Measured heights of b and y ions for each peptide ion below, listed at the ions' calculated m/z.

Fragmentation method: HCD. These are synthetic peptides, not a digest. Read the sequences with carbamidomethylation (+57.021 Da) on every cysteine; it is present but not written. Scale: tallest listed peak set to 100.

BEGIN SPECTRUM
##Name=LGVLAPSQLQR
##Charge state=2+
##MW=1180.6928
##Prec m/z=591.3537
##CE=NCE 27
#Ion m/z | relative abundance % | Annotation
171.113 | 3 | b2
175.119 | 2 | y1
270.181 | 27 | b3
303.178 | 1 | y2
364.706 | 13 | y6 2+
383.265 | 6 | b4
400.225 | 4 | y7 2+
416.262 | 1 | y3
454.302 | 12 | b5
456.767 | 2 | y8 2+
506.301 | 1 | y9 2+
534.812 | 1 | y10 2+
544.320 | 1 | y4
551.355 | 1 | b6
631.352 | 2 | y5
728.405 | 100 | y6
799.442 | 38 | y7
912.526 | 19 | y8
1011.595 | 1 | y9
1068.616 | 2 | y10
END SPECTRUM

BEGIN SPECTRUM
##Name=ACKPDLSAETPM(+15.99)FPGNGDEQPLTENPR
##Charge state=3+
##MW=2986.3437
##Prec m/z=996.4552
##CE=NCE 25
#Ion m/z | relative abundance % | Annotation
175.119 | 3 | y1
232.075 | 14 | b2
272.172 | 18 | y2
360.170 | 5 | b3
386.215 | 26 | y3
413.725 | 19 | y7 2+
477.754 | 2 | y8 2+
515.257 | 14 | y4
537.250 | 3 | b10 2+
572.250 | 4 | b5
585.777 | 2 | b11 2+
616.305 | 26 | y5
628.299 | 1 | y11 2+
659.294 | 9 | b12 2+
685.321 | 12 | y12 2+
685.334 | 12 | b6
729.389 | 6 | y6
732.828 | 12 | b13 2+
762.358 | 100 | y14 2+
772.366 | 7 | b7
781.355 | 3 | b14 2+
826.442 | 95 | y7
835.892 | 25 | y15 2+
843.403 | 10 | b8
866.887 | 4 | b16 2+
895.398 | 3 | b17 2+
909.410 | 2 | y16 2+
952.911 | 2 | b18 2+
954.500 | 14 | y8
957.936 | 45 | y17 2+
972.445 | 15 | b9
1008.460 | 10 | y18 2+
1017.433 | 2 | b19 2+
1072.981 | 7 | y19 2+
1073.493 | 53 | b10
1081.462 | 5 | b20 2+
1083.543 | 11 | y9
1170.546 | 2 | b11
1198.570 | 6 | y10
1255.591 | 16 | y11
1317.581 | 10 | b12
1369.634 | 4 | y12
1426.656 | 7 | y13
1464.650 | 22 | b13
1523.708 | 35 | y14
1670.777 | 3 | y15
END SPECTRUM

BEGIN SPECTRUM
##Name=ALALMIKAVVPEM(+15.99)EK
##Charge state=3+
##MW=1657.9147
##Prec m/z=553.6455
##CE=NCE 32
#Ion m/z | relative abundance % | Annotation
147.113 | 3 | y1
185.128 | 47 | b2
256.166 | 20 | b3
276.155 | 2 | y2
325.147 | 25 | y5 2+
369.250 | 5 | b4
371.238 | 2 | b7 2+
374.681 | 2 | y6 2+
406.757 | 2 | b8 2+
423.191 | 10 | y3
456.291 | 1 | b9 2+
500.290 | 9 | b5
523.781 | 13 | y9 2+
552.233 | 6 | y4
580.323 | 4 | y10 2+
613.374 | 6 | b6
645.843 | 9 | y11 2+
649.286 | 100 | y5
702.385 | 10 | y12 2+
737.904 | 32 | y13 2+
741.469 | 4 | b7
748.355 | 21 | y6
812.506 | 26 | b8
847.423 | 12 | y7
911.575 | 17 | b9
918.460 | 23 | y8
1010.643 | 1 | b10
1046.555 | 14 | y9
1159.639 | 3 | y10
1290.680 | 1 | y11
END SPECTRUM

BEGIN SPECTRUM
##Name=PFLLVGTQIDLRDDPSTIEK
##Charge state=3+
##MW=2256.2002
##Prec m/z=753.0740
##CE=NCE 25
#Ion m/z | relative abundance % | Annotation
147.113 | 6 | y1
245.128 | 63 | b2
276.155 | 5 | y2
358.213 | 70 | b3
389.239 | 2 | y3
471.297 | 46 | b4
570.365 | 31 | b5
587.309 | 26 | y10 2+
627.386 | 4 | b6
644.823 | 2 | y11 2+
674.372 | 30 | y6
701.365 | 3 | y12 2+
765.394 | 6 | y13 2+
792.425 | 10 | b14 2+
815.918 | 11 | y14 2+
844.429 | 100 | y15 2+
893.963 | 75 | y16 2+
950.505 | 56 | y17 2+
1007.047 | 65 | y18 2+
1080.581 | 13 | y19 2+
1084.604 | 6 | b10
1173.611 | 2 | y10
END SPECTRUM

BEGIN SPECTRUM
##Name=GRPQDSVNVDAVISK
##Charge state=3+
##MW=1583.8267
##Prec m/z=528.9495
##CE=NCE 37
#Ion m/z | relative abundance % | Annotation
147.113 | 13 | y1
214.130 | 16 | b2
234.145 | 55 | y2
277.638 | 5 | b5 2+
311.183 | 1 | b3
321.154 | 18 | b6 2+
347.229 | 53 | y3
370.688 | 7 | b7 2+
427.709 | 8 | b8 2+
439.241 | 16 | b4
446.297 | 17 | y4
477.244 | 5 | b9 2+
517.334 | 30 | y5
554.268 | 70 | b5
632.361 | 66 | y6
641.300 | 100 | b6
731.430 | 19 | y7
740.369 | 33 | b7
845.473 | 33 | y8
854.411 | 43 | b8
944.541 | 1 | y9
1068.507 | 2 | b10
1139.544 | 1 | b11
END SPECTRUM

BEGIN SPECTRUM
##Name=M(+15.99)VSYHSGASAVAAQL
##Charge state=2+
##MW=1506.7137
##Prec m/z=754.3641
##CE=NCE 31
#Ion m/z | relative abundance % | Annotation
132.102 | 4 | y1
247.111 | 15 | b2
260.160 | 57 | y2
331.198 | 15 | y3
334.143 | 3 | b3
402.235 | 11 | y4
425.182 | 5 | b8 2+
468.698 | 30 | b9 2+
501.303 | 4 | y5
504.216 | 100 | b10 2+
553.750 | 91 | b11 2+
589.269 | 54 | b12 2+
624.788 | 11 | b13 2+
634.265 | 17 | b5
721.297 | 9 | b6
778.319 | 6 | b7
849.356 | 21 | b8
936.388 | 16 | b9
1007.425 | 92 | b10
1106.494 | 74 | b11
1177.531 | 57 | b12
1248.568 | 46 | b13
END SPECTRUM

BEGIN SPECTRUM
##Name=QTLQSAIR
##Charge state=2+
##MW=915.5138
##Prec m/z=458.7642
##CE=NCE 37
#Ion m/z | relative abundance % | Annotation
175.119 | 100 | y1
230.114 | 5 | b2
288.203 | 12 | y2
359.240 | 17 | y3
446.272 | 69 | y4
574.331 | 64 | y5
629.325 | 44 | b6
687.415 | 61 | y6
742.409 | 17 | b7
788.462 | 17 | y7
END SPECTRUM

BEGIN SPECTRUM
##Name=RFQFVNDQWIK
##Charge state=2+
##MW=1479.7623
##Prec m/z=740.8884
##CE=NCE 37
#Ion m/z | relative abundance % | Annotation
147.113 | 34 | y1
260.197 | 20 | y2
304.177 | 3 | b2
339.690 | 3 | b5 2+
396.711 | 1 | b6 2+
432.235 | 14 | b3
446.276 | 7 | y3
454.225 | 6 | b7 2+
518.254 | 1 | b8 2+
574.335 | 3 | y4
579.304 | 22 | b4
611.294 | 6 | b9 2+
667.836 | 1 | b10 2+
678.372 | 27 | b5
689.362 | 1 | y5
792.415 | 15 | b6
803.405 | 1 | y6
902.473 | 1 | y7
907.442 | 100 | b7
1035.501 | 62 | b8
1049.542 | 1 | y8
1177.600 | 11 | y9
1221.580 | 16 | b9
1334.664 | 2 | b10
END SPECTRUM

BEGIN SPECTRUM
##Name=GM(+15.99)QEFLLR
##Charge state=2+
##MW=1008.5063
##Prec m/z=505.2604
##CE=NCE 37
#Ion m/z | relative abundance % | Annotation
175.119 | 51 | y1
205.064 | 24 | b2
274.681 | 1 | y4 2+
288.203 | 32 | y2
333.123 | 6 | b3
401.287 | 28 | y3
462.165 | 2 | b4
476.750 | 2 | y7 2+
548.355 | 72 | y4
677.398 | 52 | y5
805.457 | 100 | y6
END SPECTRUM

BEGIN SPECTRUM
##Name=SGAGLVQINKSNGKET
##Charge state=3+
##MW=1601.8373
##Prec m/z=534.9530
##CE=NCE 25
#Ion m/z | relative abundance % | Annotation
120.066 | 5 | y1
145.061 | 44 | b2
216.098 | 23 | b3
249.108 | 2 | y2
273.119 | 12 | b4
318.153 | 1 | y6 2+
377.203 | 1 | y3
382.201 | 2 | y7 2+
386.203 | 16 | b5
434.225 | 3 | y4
439.222 | 7 | y8 2+
485.272 | 8 | b6
495.764 | 10 | y9 2+
548.267 | 3 | y5
559.794 | 35 | y10 2+
585.317 | 1 | b12 2+
609.328 | 83 | y11 2+
613.330 | 2 | b7
635.299 | 5 | y6
665.870 | 22 | y12 2+
677.875 | 1 | b14 2+
694.381 | 100 | y13 2+
726.414 | 1 | b8
729.899 | 47 | y14 2+
742.397 | 5 | b15 2+
758.410 | 21 | y15 2+
763.394 | 3 | y7
877.437 | 5 | y8
990.521 | 4 | y9
1118.580 | 3 | y10
END SPECTRUM

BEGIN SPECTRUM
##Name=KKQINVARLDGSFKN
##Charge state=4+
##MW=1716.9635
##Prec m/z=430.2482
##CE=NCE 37
#Ion m/z | relative abundance % | Annotation
129.102 | 100 | b2 2+
133.061 | 22 | y1
193.132 | 1 | b3 2+
204.616 | 1 | y3 2+
248.132 | 1 | y4 2+
257.197 | 3 | b2
261.156 | 8 | y2
306.695 | 1 | b5 2+
385.256 | 4 | b3
408.224 | 2 | y3
468.749 | 1 | y8 2+
495.256 | 2 | y4
498.340 | 3 | b4
504.267 | 3 | y9 2+
552.278 | 1 | y5
553.801 | 2 | y10 2+
610.823 | 1 | y11 2+
612.365 | 2 | b11 2+
655.881 | 1 | b12 2+
END SPECTRUM